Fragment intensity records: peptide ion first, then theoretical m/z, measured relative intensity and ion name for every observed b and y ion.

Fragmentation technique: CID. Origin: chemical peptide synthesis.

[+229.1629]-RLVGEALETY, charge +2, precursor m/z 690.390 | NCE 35
283.129	6	y2+
386.271	2	b1+
392.748	13	b5++
428.266	12	b6++
484.808	25	b7++
499.355	1	b2+
549.329	100	b8++
598.424	5	b3+
599.853	33	b9++
655.445	2	b4+
784.488	8	b5+
855.525	10	b6+
968.609	14	b7+
1097.652	19	b8+
1198.699	2	b9+

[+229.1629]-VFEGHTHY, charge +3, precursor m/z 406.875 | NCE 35
182.081	44	y1+
279.127	24	y4++
307.638	97	y5++
319.140	6	y2+
329.239	18	b1+
372.159	3	y6++
400.219	6	b5++
420.188	18	y3+
445.693	2	y7++
450.742	9	b6++
476.307	40	b2+
519.272	100	b7++
557.247	8	y4+
605.350	55	b3+
614.268	19	y5+
662.371	21	b4+
743.311	1	y6+
799.430	4	b5+
900.478	7	b6+

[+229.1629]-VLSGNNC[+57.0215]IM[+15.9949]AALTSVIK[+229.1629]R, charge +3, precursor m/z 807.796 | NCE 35
442.323	50	b2+
990.532	50	y16++
1047.074	50	y17++
1124.134	100	b17++

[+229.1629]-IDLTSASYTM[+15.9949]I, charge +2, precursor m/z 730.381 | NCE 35
279.137	21	y2+
343.254	12	b1+
380.185	47	y3+
458.281	6	b2+
543.248	35	y4+
571.365	24	b3+
630.280	56	y5+
672.413	50	b4+
701.317	18	y6+
759.445	24	b5+
788.349	18	y7+
830.482	71	b6+
889.397	9	y8+
917.514	41	b7+
1080.578	100	b8+
1117.508	9	y10+
1181.625	65	b9+
1328.661	6	b10+